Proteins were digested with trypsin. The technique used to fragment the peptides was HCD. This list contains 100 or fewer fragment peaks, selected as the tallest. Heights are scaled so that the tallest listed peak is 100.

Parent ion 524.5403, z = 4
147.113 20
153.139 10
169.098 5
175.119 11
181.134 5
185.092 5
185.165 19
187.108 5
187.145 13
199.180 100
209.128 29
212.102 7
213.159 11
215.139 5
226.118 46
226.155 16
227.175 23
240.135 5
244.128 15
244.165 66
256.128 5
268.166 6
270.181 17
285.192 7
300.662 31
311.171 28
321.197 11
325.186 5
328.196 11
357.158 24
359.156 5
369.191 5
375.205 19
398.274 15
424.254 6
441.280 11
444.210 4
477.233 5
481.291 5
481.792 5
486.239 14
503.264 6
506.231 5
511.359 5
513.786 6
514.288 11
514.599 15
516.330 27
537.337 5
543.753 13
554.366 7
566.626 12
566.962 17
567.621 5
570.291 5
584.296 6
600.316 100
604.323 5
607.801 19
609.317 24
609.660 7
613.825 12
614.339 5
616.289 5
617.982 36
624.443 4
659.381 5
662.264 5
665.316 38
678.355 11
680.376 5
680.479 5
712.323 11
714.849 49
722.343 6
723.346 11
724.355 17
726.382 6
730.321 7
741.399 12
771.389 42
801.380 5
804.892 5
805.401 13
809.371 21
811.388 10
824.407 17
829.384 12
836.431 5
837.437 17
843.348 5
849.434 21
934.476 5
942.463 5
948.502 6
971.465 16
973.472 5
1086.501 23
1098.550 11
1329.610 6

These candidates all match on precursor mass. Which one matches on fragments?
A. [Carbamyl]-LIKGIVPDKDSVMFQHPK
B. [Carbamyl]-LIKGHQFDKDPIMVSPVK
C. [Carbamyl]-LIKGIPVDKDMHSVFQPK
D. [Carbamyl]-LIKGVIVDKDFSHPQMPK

Candidate D: [Carbamyl]-LIKGVIVDKDFSHPQMPK.

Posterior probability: 0.99
Ions assigned: 147.113 [y1], 185.165 [VI-CO internal], 213.159 [VI internal], 226.118 [PQ internal], 226.155 [y2-H2O], 244.128 [DK internal], 244.165 [y2], 270.181 [b2], 285.192 [KGV internal], 300.662 [y5++], 357.158 [PQM internal], 359.156 [DKD internal], 369.191 [y6++], 375.205 [y3], 398.274 [b3], 441.280 [b8++], 477.233 [y8-H2O++], 486.239 [y8++], 503.264 [y4], 514.599 [y13+++], 537.337 [b5-NH3], 543.753 [y9++], 554.366 [b5], 566.626 [y15+++], 566.962 [y15+++ isotope], 600.316 [y5], 607.801 [y10++], 609.317 [y16+++], 665.316 [y11++], 714.849 [y12++], 771.389 [y13++], 824.407 [y7], 849.434 [y15++], 971.465 [y8], 1086.501 [y9], 1329.610 [y11]